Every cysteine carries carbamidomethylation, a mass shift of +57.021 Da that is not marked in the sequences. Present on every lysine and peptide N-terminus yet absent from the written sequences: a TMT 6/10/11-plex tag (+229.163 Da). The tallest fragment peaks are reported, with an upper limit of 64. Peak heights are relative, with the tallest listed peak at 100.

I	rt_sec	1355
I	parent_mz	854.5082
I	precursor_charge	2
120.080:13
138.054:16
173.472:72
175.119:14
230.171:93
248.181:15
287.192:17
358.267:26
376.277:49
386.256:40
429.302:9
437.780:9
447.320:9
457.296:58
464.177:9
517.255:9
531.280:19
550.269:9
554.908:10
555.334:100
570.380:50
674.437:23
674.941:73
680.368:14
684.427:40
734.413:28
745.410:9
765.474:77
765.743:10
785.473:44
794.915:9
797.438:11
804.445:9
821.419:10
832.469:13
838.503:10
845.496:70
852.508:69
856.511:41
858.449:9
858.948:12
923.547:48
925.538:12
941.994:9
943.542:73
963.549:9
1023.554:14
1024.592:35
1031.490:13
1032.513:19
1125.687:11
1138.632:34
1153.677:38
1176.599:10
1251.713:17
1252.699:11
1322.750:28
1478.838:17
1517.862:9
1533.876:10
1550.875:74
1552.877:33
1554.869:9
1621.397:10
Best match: no peptide assigned
Neutral mass: 1707.002 Da

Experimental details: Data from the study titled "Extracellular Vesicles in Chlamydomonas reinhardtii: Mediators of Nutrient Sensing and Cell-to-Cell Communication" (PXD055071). The sample analysed here came from Chlamydomonas reinhardtii. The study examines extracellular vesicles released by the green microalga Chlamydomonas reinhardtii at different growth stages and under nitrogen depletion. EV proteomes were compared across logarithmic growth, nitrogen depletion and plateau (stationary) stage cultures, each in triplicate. Experimental condition: material: extracellular vesicles from culture medium. Protein cleavage by trypsin. Tandem mass spectra were obtained on Orbitrap Fusion by means of HCD fragmentation.